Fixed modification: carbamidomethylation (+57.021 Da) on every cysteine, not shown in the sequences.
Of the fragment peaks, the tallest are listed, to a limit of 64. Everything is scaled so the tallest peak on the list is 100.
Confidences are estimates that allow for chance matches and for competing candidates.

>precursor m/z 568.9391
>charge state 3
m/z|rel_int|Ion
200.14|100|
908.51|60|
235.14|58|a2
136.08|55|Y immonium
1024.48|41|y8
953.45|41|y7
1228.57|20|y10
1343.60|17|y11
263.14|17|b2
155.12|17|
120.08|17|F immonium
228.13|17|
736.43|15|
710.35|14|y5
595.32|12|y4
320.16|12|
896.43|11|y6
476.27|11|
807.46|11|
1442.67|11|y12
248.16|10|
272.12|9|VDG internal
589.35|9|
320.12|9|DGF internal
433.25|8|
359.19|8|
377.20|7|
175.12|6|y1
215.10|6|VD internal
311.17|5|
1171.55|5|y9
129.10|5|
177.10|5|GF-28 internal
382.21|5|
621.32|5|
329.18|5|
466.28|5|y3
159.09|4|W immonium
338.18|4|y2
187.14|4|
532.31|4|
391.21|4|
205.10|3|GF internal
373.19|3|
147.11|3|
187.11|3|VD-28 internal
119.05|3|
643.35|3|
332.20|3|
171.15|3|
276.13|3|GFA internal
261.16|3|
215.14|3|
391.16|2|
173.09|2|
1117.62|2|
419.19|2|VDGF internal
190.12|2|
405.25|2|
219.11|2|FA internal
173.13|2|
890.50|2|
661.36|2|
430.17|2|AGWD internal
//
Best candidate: YVVDGFAGWDEKYR (confidence 99%)
Modifications: none; Chemical formula: C80H109N19O23; Share of listed intensity explained: 51%; Bonds covered: 12 of 13; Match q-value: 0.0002; Neutral mass: 1703.795 Da; Termini: one end was not made by the enzyme

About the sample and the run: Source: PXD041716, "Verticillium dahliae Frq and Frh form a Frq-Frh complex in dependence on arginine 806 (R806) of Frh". Derived from Verticillium dahliae JR2. The proteins underwent trypsin digestion. Spectra from Q Exactive HF. Fragments with a clear isotope pattern were recalculated as singly charged ions.